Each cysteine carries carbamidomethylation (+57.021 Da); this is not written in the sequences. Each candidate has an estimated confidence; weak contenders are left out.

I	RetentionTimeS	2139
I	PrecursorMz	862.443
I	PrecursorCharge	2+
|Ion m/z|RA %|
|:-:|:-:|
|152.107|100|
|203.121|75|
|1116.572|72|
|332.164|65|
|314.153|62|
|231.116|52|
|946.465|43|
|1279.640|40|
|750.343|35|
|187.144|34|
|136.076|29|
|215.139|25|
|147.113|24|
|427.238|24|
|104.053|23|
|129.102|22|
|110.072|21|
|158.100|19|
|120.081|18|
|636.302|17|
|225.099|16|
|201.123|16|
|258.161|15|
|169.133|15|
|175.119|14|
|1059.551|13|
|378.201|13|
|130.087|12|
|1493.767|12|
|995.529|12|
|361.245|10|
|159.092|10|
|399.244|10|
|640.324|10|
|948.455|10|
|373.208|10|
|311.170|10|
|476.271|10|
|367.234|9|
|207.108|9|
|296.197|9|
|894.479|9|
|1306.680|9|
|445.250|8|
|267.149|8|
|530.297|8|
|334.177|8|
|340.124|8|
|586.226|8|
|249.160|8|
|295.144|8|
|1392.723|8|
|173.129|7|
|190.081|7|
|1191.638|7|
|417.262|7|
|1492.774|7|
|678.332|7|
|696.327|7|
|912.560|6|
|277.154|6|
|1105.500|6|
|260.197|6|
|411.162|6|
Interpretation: MVTLYGIK[Crotonyl]NCDTIK
Estimated confidence: 99%
Mods: crotonylation on K8; Intensity explained: 68%; Bond coverage: 12 of 13; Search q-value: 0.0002; Protein's organism: Escherichia coli; Residues whose order the peaks leave open: M1-V2
Explained peaks: 104.05 immonium M | 129.10 y1-H2O | 130.09 y1-NH3 | 136.08 immonium Y | 147.11 y1 | 173.13 internal VT-CO | 187.14 internal TL-CO | 201.12 internal VT | 203.12 a2 | 215.14 internal TL | 231.12 b2 | 249.16 internal LY-CO | 260.20 y2 | 277.15 internal LY | 311.17 internal K[Crotonyl]N | 314.15 b3-H2O | 332.16 b3 | 334.18 internal LYG | 361.25 y3 | 367.23 internal GIK[Crotonyl] | 378.20 internal TLY | 427.24 b4-H2O | 445.25 b4 | 476.27 y4 | 530.30 internal YGIK[Crotonyl] | 586.23 internal K[Crotonyl]NCD | 636.30 y5 | 640.32 y10^2+ | 750.34 y6 | 946.47 y7 | 1059.55 y8 | 1116.57 y9 | 1279.64 y10 | 1392.72 y11 | 1493.77 y12

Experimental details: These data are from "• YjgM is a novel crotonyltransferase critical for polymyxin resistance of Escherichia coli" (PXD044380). Source organism: Escherichia coli. The sample: material: whole-cell protein; genotype: wild type; extract: crotonyl-lysine peptide enrichment. Proteolysis: trypsin. MS2 spectra: HCD, acquired on Q Exactive.